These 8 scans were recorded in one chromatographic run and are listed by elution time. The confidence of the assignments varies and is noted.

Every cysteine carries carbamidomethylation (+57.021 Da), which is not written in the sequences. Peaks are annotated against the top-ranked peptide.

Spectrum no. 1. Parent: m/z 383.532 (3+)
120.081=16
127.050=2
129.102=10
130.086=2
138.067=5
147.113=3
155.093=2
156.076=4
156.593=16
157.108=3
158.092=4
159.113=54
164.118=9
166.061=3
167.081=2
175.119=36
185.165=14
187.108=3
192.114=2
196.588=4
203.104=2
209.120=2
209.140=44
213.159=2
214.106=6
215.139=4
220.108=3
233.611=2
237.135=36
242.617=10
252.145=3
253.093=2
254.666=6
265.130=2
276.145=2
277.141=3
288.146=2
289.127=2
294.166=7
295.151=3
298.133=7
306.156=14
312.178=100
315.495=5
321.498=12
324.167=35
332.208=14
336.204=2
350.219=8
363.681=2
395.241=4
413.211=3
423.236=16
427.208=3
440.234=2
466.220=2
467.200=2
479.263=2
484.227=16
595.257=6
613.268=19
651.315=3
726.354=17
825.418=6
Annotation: none made
Match: no confident match

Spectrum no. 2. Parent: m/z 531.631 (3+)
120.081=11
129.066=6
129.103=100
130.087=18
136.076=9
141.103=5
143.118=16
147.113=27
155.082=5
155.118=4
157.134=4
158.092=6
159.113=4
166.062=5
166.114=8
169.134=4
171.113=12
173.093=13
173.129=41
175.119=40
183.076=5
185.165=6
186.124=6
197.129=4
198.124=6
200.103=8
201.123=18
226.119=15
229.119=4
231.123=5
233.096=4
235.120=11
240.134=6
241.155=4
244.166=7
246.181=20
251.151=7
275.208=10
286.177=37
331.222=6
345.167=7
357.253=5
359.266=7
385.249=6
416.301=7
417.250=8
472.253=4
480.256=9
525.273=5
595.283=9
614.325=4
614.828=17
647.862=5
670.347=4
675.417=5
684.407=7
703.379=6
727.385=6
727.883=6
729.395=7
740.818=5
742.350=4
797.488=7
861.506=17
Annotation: 147.11 (y1 +K), 275.21 (y2 +K), 647.86 (y11++), 171.11 (b2 +VA), 129.10 (y1-H2O), 130.09 (y1-NH3), 703.38 (y12-NH3++), 480.26 (b5-H2O), 143.12 (a2)
Match: VAQAQAQHELEIKK
How sure: favoured, 75%
Not ruled out: something else [outside chance, 25%]

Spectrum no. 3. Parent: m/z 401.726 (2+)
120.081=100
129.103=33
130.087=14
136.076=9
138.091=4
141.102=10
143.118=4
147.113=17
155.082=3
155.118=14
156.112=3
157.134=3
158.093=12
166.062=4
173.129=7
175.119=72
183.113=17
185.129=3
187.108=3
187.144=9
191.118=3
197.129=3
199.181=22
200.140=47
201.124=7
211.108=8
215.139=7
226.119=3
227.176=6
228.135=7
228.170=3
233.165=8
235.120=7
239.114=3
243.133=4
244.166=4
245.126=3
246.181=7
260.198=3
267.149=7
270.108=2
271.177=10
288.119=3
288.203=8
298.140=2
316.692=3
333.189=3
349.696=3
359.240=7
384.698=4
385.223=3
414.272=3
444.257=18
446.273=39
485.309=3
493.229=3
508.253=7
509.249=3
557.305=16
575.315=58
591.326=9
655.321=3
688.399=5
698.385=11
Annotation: 175.12 (y1 +R), 288.20 (y2 +L), 359.24 (y3 +A), 446.27 (y4 +S), 575.32 (y5 +E), 688.40 (y6 +L), 228.14 (b2 +NL), 158.09 (y1-NH3), 271.18 (y2-NH3), 557.31 (y5-H2O), 211.11 (b2-NH3), 200.14 (a2), 270.11 (int ESA-H2O), 288.12 (int ESA)
Match: NLESALR
How sure: probable, 95%
Mods: none; Intensity explained: 40%

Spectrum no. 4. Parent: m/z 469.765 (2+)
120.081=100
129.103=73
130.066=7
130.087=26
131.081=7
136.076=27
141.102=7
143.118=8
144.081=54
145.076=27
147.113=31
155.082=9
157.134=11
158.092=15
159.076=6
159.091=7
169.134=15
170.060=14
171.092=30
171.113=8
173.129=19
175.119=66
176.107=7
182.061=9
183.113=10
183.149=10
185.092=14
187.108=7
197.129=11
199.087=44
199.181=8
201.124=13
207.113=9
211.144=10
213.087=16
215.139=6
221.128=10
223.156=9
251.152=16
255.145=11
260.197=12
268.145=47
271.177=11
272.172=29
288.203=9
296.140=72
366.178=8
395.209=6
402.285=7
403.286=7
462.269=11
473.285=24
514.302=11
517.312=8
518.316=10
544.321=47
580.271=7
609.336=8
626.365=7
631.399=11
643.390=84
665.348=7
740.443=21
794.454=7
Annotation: none made
Match: unknown

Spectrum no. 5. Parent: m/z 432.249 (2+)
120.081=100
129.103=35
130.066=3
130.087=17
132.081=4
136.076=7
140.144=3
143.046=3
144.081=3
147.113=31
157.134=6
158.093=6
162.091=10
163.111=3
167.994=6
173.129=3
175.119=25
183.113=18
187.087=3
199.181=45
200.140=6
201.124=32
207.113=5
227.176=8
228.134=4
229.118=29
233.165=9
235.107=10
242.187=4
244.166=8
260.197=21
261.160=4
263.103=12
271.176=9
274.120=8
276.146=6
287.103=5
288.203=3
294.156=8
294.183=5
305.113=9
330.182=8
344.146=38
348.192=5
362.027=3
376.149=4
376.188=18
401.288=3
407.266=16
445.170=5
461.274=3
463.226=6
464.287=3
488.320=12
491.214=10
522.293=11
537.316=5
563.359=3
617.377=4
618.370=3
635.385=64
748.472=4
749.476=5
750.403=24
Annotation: 147.11 (y1 +K), 260.20 (y2 +L), 407.27 (y3 +F), 750.40 (y6 +DDL), 229.12 (b2 +LD), 344.15 (b3 +D), 129.10 (y1-H2O), 130.09 (y1-NH3), 242.19 (y2-H2O), 201.12 (a2), 233.17 (int LF-CO), 261.16 (int LF), 376.19 (int DLF), 491.21 (int DDLF), 120.08 (F immonium)
Match: LDDLFLK
How sure: uncertain, 60%
Not ruled out: LDLDFLK [outside chance, 25%]
Another sequence also explains some of the peaks.

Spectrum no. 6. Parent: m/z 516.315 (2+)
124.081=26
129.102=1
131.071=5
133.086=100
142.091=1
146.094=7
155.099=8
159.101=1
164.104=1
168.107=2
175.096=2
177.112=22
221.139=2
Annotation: none made
Match: unknown

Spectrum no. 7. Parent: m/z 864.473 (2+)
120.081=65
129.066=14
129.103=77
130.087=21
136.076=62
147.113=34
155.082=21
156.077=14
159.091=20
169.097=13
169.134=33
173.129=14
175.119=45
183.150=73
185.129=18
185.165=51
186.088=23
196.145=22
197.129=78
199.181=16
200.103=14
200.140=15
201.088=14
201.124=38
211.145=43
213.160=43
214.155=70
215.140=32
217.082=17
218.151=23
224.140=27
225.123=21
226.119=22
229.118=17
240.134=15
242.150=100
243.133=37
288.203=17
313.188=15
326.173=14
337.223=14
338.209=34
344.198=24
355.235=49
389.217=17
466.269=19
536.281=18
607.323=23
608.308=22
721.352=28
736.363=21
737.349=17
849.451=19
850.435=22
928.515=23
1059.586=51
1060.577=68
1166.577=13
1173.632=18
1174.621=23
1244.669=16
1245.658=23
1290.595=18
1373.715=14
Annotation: none made
Match: no peptide assigned

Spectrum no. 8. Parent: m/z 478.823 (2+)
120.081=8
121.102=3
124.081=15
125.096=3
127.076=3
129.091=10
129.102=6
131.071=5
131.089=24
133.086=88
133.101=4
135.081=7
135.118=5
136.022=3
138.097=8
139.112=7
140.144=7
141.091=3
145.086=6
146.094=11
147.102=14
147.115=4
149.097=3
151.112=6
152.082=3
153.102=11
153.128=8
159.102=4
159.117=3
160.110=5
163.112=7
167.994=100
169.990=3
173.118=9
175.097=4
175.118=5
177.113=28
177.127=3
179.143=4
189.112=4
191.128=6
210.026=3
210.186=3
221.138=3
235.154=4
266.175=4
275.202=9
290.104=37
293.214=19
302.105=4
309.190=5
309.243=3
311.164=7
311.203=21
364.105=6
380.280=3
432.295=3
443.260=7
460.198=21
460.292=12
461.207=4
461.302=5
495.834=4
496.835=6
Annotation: none made
Match: no reliable match

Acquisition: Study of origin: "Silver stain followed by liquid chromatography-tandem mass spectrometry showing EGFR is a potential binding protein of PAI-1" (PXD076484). The sample material stems from Homo sapiens. Experimental condition: strain: Panc-1; material: pancreatic ductal adenocarcinoma cells; treatment: pull-down with bait Flag-PAI-1; extract: anti-Flag immunoprecipitate. The sample was digested using trypsin. Instrument = Q Exactive Plus; fragmentation = HCD.